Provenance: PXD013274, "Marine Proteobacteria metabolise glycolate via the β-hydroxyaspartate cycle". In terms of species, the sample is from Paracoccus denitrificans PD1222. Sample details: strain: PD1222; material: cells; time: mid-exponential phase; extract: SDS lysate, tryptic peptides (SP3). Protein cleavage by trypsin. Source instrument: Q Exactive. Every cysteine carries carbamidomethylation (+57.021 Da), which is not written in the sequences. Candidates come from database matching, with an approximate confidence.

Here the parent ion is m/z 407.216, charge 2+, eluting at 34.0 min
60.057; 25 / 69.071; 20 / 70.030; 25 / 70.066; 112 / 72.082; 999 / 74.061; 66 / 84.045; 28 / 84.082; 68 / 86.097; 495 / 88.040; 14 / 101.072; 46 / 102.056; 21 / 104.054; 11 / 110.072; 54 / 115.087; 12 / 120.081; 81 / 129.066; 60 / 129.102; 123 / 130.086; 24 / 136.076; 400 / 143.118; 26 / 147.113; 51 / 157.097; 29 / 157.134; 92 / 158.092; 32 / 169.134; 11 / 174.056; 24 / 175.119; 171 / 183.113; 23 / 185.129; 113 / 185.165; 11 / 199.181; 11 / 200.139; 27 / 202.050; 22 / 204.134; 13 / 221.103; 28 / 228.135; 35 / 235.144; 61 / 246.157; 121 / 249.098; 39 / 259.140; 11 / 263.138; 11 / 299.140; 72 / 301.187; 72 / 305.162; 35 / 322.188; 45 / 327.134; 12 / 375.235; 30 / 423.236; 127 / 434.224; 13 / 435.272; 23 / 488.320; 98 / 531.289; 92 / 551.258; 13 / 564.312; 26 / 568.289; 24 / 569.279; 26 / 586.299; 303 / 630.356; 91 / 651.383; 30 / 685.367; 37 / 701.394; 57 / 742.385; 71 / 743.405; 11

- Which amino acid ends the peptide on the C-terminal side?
  The residue is arginine (R).

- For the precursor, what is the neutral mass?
  Taking the proton mass 1.00728 off the m/z and then multiplying by 2 gives 812.417 Da.

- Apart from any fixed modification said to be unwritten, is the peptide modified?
  No reportable modification.

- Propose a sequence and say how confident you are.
  1. AGVYTFR | 0.99

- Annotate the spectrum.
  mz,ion
72.082,imm(V)
74.061,imm(T)
101.072,a2
120.081,imm(F)
129.066,b2
129.102,internal GV-28
136.076,imm(Y)
157.097,internal GV
158.092,y1-17
175.119,y1
200.139,a3
228.135,b3
235.144,internal VY-28
263.138,internal VY
305.162,y2-17
322.188,y2
423.236,y3
568.289,y4-18
569.279,y4-17
586.299,y4
685.367,y5
742.385,y6

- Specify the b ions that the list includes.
  b2 and b3.